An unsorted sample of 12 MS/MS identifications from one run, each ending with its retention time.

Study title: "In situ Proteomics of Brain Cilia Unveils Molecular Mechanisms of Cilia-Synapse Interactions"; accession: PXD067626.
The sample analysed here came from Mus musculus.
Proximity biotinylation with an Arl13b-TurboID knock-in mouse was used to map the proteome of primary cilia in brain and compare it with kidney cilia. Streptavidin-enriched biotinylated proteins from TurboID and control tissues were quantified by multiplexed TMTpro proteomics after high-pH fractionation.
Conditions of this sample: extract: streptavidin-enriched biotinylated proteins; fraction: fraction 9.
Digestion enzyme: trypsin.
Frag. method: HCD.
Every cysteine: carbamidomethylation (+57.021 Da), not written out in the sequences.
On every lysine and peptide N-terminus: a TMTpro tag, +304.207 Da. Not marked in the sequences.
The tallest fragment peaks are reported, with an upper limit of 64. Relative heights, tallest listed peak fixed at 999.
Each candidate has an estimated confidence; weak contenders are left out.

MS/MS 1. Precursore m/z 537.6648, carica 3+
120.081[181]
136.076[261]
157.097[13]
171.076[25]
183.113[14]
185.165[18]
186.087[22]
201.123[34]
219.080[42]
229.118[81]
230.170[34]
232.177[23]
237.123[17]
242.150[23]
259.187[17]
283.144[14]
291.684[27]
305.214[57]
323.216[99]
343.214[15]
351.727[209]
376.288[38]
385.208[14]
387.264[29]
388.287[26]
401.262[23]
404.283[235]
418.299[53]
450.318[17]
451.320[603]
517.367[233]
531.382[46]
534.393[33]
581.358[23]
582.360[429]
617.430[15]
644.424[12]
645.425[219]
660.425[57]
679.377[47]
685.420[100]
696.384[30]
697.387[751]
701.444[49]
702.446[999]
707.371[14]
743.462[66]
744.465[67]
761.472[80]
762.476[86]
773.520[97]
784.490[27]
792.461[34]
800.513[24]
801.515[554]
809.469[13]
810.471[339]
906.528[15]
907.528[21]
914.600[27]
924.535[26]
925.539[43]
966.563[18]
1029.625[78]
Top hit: VLQGVIDMK
Confidence: near certain, 99%
Peak labels: b4 = 702.45, y3 = 697.39, y1 = 451.32, b5 = 801.52, y2 = 582.36, y4 = 810.47, b1 = 404.28, b2 = 517.37, b3 = 645.43, b4-NH3 = 685.42, a5 = 773.52, ID internal = 229.12, b7 = 1029.63, cleaved tag = 305.21, y3-H2O = 679.38, a1 = 376.29, y4-H2O = 792.46, ID-CO internal = 201.12, b5-NH3 = 784.49, b6 = 914.60, y2(2+) = 291.68, LQ internal = 242.15, QG internal = 186.09, y6 = 966.56, a3 = 617.43, GVID internal = 385.21, GV internal = 157.10
Eluted at 73.6 min

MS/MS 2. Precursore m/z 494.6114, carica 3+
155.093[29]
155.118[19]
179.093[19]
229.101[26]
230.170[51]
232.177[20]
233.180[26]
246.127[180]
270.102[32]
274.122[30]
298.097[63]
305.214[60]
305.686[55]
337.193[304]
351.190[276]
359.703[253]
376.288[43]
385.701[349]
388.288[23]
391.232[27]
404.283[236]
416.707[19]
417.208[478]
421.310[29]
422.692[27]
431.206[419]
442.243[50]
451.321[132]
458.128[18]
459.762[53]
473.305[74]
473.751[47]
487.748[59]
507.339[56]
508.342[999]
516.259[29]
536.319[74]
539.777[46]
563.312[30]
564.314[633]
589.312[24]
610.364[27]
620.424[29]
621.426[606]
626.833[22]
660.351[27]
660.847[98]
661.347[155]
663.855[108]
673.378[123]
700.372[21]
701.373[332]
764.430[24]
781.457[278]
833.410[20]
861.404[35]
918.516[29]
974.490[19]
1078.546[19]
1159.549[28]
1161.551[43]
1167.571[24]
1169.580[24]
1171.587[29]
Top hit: VCHCLGK
Confidence: near certain, 99%
Peak labels: y2 = 508.34, b2 = 564.31, y3 = 621.43, b4(2+) = 431.21, b3 = 701.37, y4 = 781.46, b3(2+) = 351.19, b1 = 404.28, CL-CO internal = 246.13, y1 = 451.32, a3 = 673.38, a2 = 536.32, CH internal = 298.10, cleaved tag = 305.21, b5(2+) = 487.75, y5(2+) = 459.76, y6(2+) = 539.78, a1 = 376.29, b4 = 861.40, CH-CO internal = 270.10, CL internal = 274.12, y5 = 918.52, b6(2+) = 516.26, y4(2+) = 391.23, y4-NH3 = 764.43, a4 = 833.41, y6 = 1078.55, b5 = 974.49, CHC internal = 458.13
Eluted at 24.1 min

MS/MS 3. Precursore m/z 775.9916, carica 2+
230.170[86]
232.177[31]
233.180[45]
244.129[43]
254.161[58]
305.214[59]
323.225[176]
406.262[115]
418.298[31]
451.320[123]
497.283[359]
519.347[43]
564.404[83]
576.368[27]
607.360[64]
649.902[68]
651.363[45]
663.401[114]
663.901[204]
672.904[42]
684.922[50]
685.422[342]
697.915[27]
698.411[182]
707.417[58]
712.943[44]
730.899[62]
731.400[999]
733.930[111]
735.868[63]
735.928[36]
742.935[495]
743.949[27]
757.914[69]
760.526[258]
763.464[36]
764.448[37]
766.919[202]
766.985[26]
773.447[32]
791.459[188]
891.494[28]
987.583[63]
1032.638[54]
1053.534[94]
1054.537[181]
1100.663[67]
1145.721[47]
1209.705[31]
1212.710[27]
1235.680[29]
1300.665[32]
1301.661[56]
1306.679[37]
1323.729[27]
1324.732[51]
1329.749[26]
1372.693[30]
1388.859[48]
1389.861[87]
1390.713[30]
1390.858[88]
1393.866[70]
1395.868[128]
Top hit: TLGSQPVLK
Confidence: near certain, 99%
Peak labels: y4 = 760.53, b5 = 791.46, y1 = 451.32, b1 = 406.26, b4 = 663.40, y2 = 564.40, b8 = 1100.66, b7 = 987.58, cleaved tag = 305.21, y7 = 1032.64, y8 = 1145.72, b2 = 519.35, a5 = 763.46, b5-H2O = 773.45, b3 = 576.37, prec-H2O(2+) = 766.99
Eluted at 49.1 min

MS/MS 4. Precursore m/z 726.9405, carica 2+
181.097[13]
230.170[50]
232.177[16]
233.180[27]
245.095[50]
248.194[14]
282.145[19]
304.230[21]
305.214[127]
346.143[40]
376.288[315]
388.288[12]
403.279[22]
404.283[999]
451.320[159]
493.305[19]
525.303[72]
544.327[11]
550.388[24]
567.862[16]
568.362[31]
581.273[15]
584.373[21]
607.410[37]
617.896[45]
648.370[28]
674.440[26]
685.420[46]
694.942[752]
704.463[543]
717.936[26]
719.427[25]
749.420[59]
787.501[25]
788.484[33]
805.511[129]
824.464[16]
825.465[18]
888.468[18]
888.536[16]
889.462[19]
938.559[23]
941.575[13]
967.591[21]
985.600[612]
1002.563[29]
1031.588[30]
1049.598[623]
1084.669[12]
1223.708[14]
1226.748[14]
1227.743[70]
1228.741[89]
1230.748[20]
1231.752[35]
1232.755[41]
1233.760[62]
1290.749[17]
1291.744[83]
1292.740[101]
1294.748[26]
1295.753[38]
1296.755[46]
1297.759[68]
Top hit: VPM(+15.99)TPGVK
Confidence: near certain, 99%
Peak labels: b1 = 404.28, prec-CH4SO(2+) = 694.94, y7 = 1049.60, y7-CH4SO = 985.60, y4 = 704.46, a1 = 376.29, y1 = 451.32, y5 = 805.51, cleaved tag = 305.21, y7(2+) = 525.30, b4 = 749.42, PM(+15.99) internal = 245.10, b4-CH4SO = 685.42, PM(+15.99)T internal = 346.14, y3 = 607.41, y5-NH3 = 788.48, y7-H2O = 1031.59, b7 = 1002.56, b3 = 648.37, prec-H2O(2+) = 717.94, y5-H2O = 787.50, y2 = 550.39, b7-CH4SO = 938.56, b3-CH4SO = 584.37, y7-CH4SO(2+) = 493.31
Eluted at 38.1 min

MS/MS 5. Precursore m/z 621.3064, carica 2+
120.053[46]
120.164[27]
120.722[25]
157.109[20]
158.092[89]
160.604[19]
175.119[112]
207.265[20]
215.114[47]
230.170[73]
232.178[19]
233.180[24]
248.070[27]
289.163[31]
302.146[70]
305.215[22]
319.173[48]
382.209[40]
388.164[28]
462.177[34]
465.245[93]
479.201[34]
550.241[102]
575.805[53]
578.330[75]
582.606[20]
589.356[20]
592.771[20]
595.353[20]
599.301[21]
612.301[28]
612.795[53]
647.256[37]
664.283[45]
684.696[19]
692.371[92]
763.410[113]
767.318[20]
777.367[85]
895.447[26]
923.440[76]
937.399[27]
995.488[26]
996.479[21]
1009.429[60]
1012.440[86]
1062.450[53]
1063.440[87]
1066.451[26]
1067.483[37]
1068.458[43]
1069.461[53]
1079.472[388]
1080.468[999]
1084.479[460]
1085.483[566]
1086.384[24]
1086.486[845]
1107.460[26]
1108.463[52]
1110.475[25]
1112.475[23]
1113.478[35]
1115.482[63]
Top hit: CLNACSGR
Confidence: near certain, 99%
Peak labels: b4 = 763.41, y1 = 175.12, y5 = 550.24, b1 = 465.25, b3 = 692.37, y1-NH3 = 158.09, y7 = 777.37, b5 = 923.44, b2 = 578.33, y3-NH3 = 302.15, prec-NH3(2+) = 612.80, y3 = 319.17, y2-NH3 = 215.11, y6 = 664.28, y6-NH3 = 647.26, y4 = 479.20, y4-NH3 = 462.18, prec-H2O(2+) = 612.30, a5 = 895.45, cleaved tag = 305.22, y1-H2O = 157.11
Eluted at 14.2 min

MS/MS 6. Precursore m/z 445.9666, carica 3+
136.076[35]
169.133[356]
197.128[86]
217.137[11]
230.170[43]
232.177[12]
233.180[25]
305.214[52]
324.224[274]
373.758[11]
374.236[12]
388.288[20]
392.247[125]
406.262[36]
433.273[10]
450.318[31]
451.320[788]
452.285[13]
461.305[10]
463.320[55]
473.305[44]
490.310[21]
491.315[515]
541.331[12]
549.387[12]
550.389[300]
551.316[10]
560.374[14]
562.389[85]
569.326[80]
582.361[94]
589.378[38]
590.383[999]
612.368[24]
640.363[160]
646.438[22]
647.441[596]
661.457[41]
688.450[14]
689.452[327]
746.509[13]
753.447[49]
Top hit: SVVVPVK
Confidence: near certain, 99%
Peak labels: b3 = 590.38, y1 = 451.32, y3 = 647.44, b2 = 491.32, VP-CO internal = 169.13, b4 = 689.45, y2 = 550.39, y3(2+) = 324.22, b1 = 392.25, VP internal = 197.13, a3 = 562.39, a2 = 463.32, cleaved tag = 305.21, b2-H2O = 473.31, a4 = 661.46, y4 = 746.51, y4(2+) = 373.76
Eluted at 49.5 min

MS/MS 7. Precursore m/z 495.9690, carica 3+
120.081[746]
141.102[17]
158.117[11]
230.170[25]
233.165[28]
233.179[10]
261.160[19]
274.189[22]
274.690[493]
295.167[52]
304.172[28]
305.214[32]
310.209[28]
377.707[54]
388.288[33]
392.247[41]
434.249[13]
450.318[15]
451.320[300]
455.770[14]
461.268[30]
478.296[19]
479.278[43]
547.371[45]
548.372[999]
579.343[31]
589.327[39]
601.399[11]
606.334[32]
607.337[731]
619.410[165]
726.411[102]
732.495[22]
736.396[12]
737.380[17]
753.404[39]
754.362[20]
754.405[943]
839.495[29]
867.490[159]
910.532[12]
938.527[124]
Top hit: SSQFLAPK
Confidence: near certain, 99%
Peak labels: y2 = 548.37, b4 = 754.41, imm F = 120.08, b3 = 607.34, y2(2+) = 274.69, y1 = 451.32, y3 = 619.41, b5 = 867.49, b6 = 938.53, a4 = 726.41, b2 = 479.28, b1 = 392.25, b3-H2O = 589.33, cleaved tag = 305.21, a3 = 579.34, b2-H2O = 461.27, a5 = 839.50, y3(2+) = 310.21, FL-CO internal = 233.17, y4 = 732.50, FL internal = 261.16, b4-NH3 = 737.38, b4-H2O = 736.40, a6 = 910.53, y3-H2O = 601.40
Eluted at 45.9 min

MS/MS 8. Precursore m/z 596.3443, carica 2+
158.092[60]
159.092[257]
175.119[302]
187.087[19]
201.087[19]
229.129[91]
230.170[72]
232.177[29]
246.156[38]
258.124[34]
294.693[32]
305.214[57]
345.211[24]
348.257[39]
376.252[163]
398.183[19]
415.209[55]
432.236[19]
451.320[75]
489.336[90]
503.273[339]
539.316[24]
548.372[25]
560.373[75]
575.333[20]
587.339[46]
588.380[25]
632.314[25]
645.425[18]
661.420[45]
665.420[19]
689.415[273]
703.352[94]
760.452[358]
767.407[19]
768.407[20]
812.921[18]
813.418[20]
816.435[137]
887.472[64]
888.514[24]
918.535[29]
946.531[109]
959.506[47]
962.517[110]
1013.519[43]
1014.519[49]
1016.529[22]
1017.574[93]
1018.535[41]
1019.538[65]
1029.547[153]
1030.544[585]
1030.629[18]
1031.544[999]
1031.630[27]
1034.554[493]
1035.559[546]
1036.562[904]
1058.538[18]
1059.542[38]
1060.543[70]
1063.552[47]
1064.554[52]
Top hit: AEALAWAR
Confidence: very likely, 95%
Peak labels: b5 = 760.45, y4 = 503.27, y1 = 175.12, b4 = 689.42, imm W = 159.09, b1 = 376.25, y7 = 816.44, b6 = 946.53, b7 = 1017.57, y2-NH3 = 229.13, y1-NH3 = 158.09, cleaved tag = 305.21, y3-NH3 = 415.21, prec-H2O(2+) = 587.34, a4 = 661.42, a1 = 348.26, y2 = 246.16, a6 = 918.54, y3 = 432.24
Eluted at 45.5 min

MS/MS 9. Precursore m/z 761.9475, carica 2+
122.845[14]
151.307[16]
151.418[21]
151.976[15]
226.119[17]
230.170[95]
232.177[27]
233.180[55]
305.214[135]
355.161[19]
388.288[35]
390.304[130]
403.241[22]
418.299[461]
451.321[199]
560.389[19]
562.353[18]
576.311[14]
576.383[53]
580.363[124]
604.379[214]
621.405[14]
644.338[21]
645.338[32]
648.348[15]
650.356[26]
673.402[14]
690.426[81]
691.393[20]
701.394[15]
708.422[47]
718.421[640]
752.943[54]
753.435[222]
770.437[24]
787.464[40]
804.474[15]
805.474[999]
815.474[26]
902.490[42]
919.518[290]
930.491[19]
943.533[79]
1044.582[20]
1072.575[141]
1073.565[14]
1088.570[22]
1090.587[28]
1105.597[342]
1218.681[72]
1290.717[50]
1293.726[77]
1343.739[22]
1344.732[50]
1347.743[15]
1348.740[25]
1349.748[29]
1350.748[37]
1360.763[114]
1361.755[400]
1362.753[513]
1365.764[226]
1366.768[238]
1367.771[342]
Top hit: LWNPQEK
Confidence: near certain, 99%
Peak labels: y4 = 805.47, b3 = 718.42, b1 = 418.30, y6 = 1105.60, y5 = 919.52, prec-NH3(2+) = 753.44, b2 = 604.38, y1 = 451.32, b6 = 1072.58, cleaved tag = 305.21, a1 = 390.30, y2 = 580.36, a3 = 690.43, b5 = 943.53, prec-H2O(2+) = 752.94, a2 = 576.38, y3 = 708.42, y5-NH3 = 902.49, y4-H2O = 787.46, b4 = 815.47, y4(2+) = 403.24, y6-NH3 = 1088.57, a6 = 1044.58, y3-NH3 = 691.39, PQE internal = 355.16, y2-H2O = 562.35, PQ internal = 226.12, b3-NH3 = 701.39
Eluted at 54.1 min

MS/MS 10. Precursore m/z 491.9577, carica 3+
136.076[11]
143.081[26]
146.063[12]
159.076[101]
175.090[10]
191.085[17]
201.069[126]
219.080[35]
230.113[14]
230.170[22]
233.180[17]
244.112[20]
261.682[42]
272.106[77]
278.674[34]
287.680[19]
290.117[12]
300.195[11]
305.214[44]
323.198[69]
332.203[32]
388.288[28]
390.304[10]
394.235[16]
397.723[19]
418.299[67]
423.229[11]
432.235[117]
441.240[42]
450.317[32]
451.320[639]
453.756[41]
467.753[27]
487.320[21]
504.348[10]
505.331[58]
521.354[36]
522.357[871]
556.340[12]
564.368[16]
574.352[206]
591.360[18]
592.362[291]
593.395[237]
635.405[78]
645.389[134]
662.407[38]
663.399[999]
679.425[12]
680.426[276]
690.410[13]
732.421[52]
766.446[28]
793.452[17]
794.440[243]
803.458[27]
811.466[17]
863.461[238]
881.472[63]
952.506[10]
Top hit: LSSAMSAAK
Confidence: near certain, 99%
Peak labels: b4 = 663.40, y2 = 522.36, y1 = 451.32, b3 = 592.36, y4 = 680.43, b5 = 794.44, b6-H2O = 863.46, y3 = 593.40, b3-H2O = 574.35, b4-H2O = 645.39, MS-H2O internal = 201.07, SA internal = 159.08, a4 = 635.41, SAM-H2O internal = 272.11, b1 = 418.30, b6 = 881.47, b2 = 505.33, cleaved tag = 305.21, y2(2+) = 261.68, MS internal = 219.08, y4-NH3(2+) = 332.20, a5 = 766.45, AA internal = 143.08, b2-H2O = 487.32, y5-NH3(2+) = 397.72, y5-H2O = 793.45, y5 = 811.47, MS-CO internal = 191.09, a3 = 564.37, SAA internal = 230.11, SAM internal = 290.12, y2-H2O = 504.35, b7 = 952.51, a1 = 390.30
Eluted at 45.6 min

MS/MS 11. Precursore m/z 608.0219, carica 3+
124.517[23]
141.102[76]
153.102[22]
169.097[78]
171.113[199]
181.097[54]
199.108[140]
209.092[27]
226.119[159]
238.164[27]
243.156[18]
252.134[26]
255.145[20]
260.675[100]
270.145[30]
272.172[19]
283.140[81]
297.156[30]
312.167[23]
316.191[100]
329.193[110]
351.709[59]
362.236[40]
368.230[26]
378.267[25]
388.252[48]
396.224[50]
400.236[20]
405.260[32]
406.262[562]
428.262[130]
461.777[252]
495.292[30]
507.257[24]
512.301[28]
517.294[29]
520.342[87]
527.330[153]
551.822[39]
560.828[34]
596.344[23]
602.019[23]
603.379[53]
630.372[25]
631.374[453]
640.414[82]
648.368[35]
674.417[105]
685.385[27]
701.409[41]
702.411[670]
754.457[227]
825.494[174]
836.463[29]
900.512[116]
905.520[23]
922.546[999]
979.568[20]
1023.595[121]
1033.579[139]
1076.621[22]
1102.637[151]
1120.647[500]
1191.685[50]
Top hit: TPQAPTPANLVVGPR
Confidence: near certain, 99%
Peak labels: y9 = 922.55, b4 = 702.41, b1 = 406.26, y11 = 1120.65, b3 = 631.37, y9(2+) = 461.78, y7 = 754.46, PT-CO internal = 171.11, y8 = 825.49, PQ internal = 226.12, y5 = 527.33, y11-H2O = 1102.64, PT internal = 199.11, y4 = 428.26, y10 = 1023.60, b6 = 900.51, y3 = 329.19, a4 = 674.42, y6 = 640.41, PAN internal = 283.14, AP internal = 169.10, AP-CO internal = 141.10, PT-H2O internal = 181.10, a3 = 603.38, PANL internal = 396.22, y12 = 1191.69, y11-H2O(2+) = 551.82, y11(2+) = 560.83, PANLV internal = 495.29, APT internal = 270.15, PQA internal = 297.16, y10(2+) = 512.30, b4-NH3 = 685.39, APT-H2O internal = 252.13, a1 = 378.27, y12(2+) = 596.34, prec-H2O(3+) = 602.02, y9-NH3 = 905.52, y3-NH3 = 312.17, y2-NH3 = 255.15, y2 = 272.17
Eluted at 55.6 min

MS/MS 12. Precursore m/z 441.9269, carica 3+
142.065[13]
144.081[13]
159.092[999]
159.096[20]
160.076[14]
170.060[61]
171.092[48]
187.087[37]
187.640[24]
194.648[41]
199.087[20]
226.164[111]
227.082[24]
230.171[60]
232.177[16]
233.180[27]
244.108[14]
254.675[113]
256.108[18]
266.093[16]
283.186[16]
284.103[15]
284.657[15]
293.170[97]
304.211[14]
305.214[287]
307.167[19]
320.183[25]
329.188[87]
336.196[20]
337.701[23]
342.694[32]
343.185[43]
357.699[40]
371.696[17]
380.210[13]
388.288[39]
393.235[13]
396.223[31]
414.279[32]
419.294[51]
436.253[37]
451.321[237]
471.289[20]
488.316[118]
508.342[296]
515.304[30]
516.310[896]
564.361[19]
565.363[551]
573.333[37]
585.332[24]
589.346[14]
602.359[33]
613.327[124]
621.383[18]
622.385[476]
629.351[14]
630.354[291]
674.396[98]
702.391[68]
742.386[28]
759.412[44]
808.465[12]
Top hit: PNWGGGK
Confidence: very likely, 95%
Peak labels: imm W = 159.09, b2 = 516.31, y3 = 565.36, y4 = 622.39, y2 = 508.34, cleaved tag = 305.21, y1 = 451.32, a2 = 488.32, y2(2+) = 254.68, y1(2+) = 226.16, a3 = 674.40, b3 = 702.39, b4 = 759.41, prec-NH3(3+) = 436.25, y5-NH3(2+) = 396.22, b4-NH3 = 742.39, y3(2+) = 283.19, WG internal = 244.11, y5 = 808.47
Eluted at 33.5 min